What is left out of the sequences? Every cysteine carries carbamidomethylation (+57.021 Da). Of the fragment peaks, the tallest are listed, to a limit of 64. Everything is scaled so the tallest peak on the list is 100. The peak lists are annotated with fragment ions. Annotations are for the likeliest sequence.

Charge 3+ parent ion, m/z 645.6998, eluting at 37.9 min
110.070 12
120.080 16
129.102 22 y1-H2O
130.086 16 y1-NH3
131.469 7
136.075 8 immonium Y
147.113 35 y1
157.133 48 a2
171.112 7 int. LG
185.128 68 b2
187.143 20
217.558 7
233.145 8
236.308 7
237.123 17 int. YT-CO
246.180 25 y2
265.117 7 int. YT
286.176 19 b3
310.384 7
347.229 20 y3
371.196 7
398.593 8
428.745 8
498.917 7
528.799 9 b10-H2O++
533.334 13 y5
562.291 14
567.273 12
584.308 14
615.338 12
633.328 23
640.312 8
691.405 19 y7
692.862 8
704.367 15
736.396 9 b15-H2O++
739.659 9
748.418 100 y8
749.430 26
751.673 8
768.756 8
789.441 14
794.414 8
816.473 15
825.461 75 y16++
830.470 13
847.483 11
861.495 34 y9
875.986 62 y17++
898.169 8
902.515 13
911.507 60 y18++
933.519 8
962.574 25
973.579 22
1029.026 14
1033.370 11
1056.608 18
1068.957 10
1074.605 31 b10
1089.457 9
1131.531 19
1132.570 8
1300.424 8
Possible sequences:
- IATPARYTVTLGGTSVTVK	almost certain
Elemental formula: C86H147N23O27
Precursor error: -3.2 ppm
Explained intensity: 58%
Source protein: Protein FAM210A (FAM210A, Q96ND0)
Protein positions: 196-214
Taxon: Homo sapiens
Measured neutral mass: 1934.078 Da

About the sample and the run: Material from Homo sapiens was analysed. The proteins underwent trypsin digestion. Fragmentation mode: HCD.